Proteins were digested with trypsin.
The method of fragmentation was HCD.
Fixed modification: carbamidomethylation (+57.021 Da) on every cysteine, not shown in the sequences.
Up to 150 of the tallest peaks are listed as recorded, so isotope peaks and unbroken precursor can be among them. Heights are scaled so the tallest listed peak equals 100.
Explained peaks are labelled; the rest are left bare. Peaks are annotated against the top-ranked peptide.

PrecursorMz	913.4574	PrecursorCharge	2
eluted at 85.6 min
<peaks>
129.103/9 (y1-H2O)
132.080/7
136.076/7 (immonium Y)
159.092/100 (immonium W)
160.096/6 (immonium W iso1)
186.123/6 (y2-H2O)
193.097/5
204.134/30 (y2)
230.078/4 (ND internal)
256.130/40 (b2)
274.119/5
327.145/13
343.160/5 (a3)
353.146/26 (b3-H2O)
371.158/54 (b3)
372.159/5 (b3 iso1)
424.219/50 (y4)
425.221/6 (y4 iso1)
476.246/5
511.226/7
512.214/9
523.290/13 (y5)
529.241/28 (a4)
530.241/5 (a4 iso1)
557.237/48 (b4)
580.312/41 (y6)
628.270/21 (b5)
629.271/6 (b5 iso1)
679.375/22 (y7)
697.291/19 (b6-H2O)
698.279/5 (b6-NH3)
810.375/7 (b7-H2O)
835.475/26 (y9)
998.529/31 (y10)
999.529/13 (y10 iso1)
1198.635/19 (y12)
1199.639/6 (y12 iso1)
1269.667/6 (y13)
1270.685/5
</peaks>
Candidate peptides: {"(+27.99)-LNDWASIYGVVGVGYGK": "90%"}
Mods: formylation on the N-terminus
Chemical formula: C85H124N20O25
Precursor error: -2.4 ppm
Cleavages seen: 11 of 16
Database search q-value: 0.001
Observed mass: 1824.900 Da